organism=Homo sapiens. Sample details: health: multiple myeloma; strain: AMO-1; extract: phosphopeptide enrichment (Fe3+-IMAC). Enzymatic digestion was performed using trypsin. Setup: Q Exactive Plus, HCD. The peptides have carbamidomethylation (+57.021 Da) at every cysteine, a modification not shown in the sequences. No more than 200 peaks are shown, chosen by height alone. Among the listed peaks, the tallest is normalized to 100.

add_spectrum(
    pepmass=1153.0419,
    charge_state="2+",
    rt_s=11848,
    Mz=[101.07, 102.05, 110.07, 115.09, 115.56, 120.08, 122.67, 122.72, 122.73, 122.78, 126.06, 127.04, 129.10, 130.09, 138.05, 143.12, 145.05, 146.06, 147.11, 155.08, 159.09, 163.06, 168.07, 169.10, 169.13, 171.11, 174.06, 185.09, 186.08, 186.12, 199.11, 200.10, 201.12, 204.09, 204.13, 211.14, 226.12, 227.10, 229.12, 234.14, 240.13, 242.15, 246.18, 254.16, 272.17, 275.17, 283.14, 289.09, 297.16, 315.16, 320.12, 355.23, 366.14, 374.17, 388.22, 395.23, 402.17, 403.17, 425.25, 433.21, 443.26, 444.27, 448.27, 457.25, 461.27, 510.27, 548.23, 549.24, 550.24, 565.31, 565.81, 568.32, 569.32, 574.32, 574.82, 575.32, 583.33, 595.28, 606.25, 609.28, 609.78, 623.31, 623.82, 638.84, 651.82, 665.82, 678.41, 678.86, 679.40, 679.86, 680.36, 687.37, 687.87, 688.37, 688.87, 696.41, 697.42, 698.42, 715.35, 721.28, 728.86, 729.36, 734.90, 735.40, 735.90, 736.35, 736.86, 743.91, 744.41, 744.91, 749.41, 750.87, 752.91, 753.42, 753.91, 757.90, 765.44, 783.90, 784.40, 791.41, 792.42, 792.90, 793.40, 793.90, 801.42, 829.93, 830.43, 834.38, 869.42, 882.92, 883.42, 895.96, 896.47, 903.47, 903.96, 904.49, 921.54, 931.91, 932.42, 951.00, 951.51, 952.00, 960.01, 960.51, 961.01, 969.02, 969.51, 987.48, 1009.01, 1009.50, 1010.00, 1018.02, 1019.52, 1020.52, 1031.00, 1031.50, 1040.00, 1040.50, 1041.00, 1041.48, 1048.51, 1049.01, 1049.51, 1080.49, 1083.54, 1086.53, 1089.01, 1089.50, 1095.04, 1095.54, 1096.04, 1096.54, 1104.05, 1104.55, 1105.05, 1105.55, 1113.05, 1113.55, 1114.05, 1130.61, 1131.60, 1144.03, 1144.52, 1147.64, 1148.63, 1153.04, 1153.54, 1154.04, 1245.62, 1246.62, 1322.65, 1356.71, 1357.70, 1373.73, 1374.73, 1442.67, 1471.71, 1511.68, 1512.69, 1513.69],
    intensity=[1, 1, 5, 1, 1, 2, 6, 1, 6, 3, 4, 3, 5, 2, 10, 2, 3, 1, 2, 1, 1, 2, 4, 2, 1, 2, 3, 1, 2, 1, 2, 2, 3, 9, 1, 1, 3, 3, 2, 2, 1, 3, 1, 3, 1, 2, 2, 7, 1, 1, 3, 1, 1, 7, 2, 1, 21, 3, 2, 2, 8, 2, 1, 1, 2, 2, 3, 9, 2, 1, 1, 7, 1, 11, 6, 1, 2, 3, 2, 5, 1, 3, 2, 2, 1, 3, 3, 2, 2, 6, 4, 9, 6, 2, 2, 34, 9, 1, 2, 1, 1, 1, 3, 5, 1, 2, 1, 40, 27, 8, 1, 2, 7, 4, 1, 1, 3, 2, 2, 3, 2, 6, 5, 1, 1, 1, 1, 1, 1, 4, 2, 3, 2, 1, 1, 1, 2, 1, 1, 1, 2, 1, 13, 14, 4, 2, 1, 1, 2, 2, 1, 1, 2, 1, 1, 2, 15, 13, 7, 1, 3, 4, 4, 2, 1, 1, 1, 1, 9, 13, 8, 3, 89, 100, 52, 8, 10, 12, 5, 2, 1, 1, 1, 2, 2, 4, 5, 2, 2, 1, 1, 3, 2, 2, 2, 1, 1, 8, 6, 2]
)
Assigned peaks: 102.05 (Imm-E), 120.08 (Imm-F), 129.10 (y(1)-H2O), 130.09 (y(1)-NH3), 146.06 (a(1)), 147.11 (y(1)), 169.10 (internal-PA), 174.06 (b(1)), 186.12 (y(2)-H2O), 199.11 (internal-PE-CO), 200.10 (internal-AAG), 201.12 (internal-DL-CO), 204.13 (y(2)), 211.14 (internal-LP), 227.10 (internal-PE), 229.12 (internal-DL), 240.13 (internal-PAA), 254.16 (internal-PR), 275.17 (y(3)), 289.09 (b(2)), 297.16 (internal-PAAG), 320.12 (internal-FGD), 374.17 (a(3)), 402.17 (b(3)), 403.17 (b(3) 13C), 433.21 (internal-DLFG), 443.26 (y(5)), 444.27 (y(5) 13C), 549.24 (b(4)), 550.24 (b(4) 13C), 574.32 (y(11)-H3PO4++), 574.82 (y(11)-H3PO4++ 13C), 575.32 (y(11)-H3PO4++ 13C2), 606.25 (b(5)), 623.31 (y(11)++), 623.82 (y(11)++ 13C), 638.84 (y(12)-H3PO4++), 687.37 (y(13)-H3PO4++), 687.87 (y(13)-H3PO4++ 13C), 688.37 (y(13)-H3PO4++ 13C2), 688.87 (y(13)-H3PO4++ 13C3), 696.41 (y(7)), 697.42 (y(7) 13C), 698.42 (y(7) 13C2), 721.28 (b(6)), 736.35 (y(13)++), 736.86 (y(13)++ 13C), 743.91 (y(14)-H3PO4++), 744.41 (y(14)-H3PO4++ 13C), 744.91 (y(14)-H3PO4++ 13C2), 765.44 (y(8)-H3PO4), 783.90 (y(14)-H2O++), 784.40 (y(14)-H2O++ 13C), 792.90 (y(14)++), 793.40 (y(14)++ 13C), 793.90 (y(14)++ 13C2), 801.42 (y(15)-H3PO4++), 829.93 (y(16)-H3PO4++), 830.43 (y(16)-H3PO4++ 13C), 834.38 (b(7)), 882.92 (b(15)-H3PO4++), 883.42 (b(15)-H3PO4++ 13C), 903.47 (y(17)-H3PO4++), 903.96 (y(17)-H3PO4++ 13C), 921.54 (y(9)-H3PO4), 931.91 (b(15)++), 932.42 (b(15)++ 13C), 960.01 (y(18)-H3PO4++), 960.51 (y(18)-H3PO4++ 13C), 961.01 (y(18)-H3PO4++ 13C2), 1009.01 (y(18)++), 1009.50 (y(18)++ 13C), 1010.00 (y(18)++ 13C2), 1019.52 (y(9)), 1020.52 (y(9) 13C), 1031.00 (b(19)-H3PO4++), 1031.50 (b(19)-H3PO4++ 13C), 1104.05 (precursor-H3PO4++), 1104.55 (precursor-H3PO4++ 13C), 1105.05 (precursor-H3PO4++ 13C2), 1105.55 (precursor-H3PO4++ 13C3), 1144.03 (precursor-H2O++), 1144.52 (precursor-NH3++), 1147.64 (y(11)-H3PO4), 1153.04 (precursor++), 1153.54 (precursor++ 13C), 1154.04 (precursor++ 13C2), 1245.62 (y(11)), 1246.62 (y(11) 13C), 1373.73 (y(13)-H3PO4), 1374.73 (y(13)-H3PO4 13C), 1442.67 (b(12)), 1471.71 (y(13)), 1511.68 (b(13)-H3PO4), 1512.69 (b(13)-H3PO4 13C), 1513.69 (b(13)-H3PO4 13C2)
First choice: [+42.0106]-MDLFGDLPEPERS[+79.9663]PRPAAGK
Estimated confidence: 0.99
Elemental formula: C97H154N27O34PS; Calculated mass: 2304.0610 Da; Precursor mass error: +3.6 ppm; Bond coverage: 15 of 19; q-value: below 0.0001; Protein: Integrin-linked kinase-associated serine/threonine phosphatase 2C (ILKAP, Q9H0C8); Residues: 1-20; Taxon: Homo sapiens; Precursor neutral mass: 2304.069 Da; Order taken from the database: P8-E9, P10-E11, P14-R15, P16-A17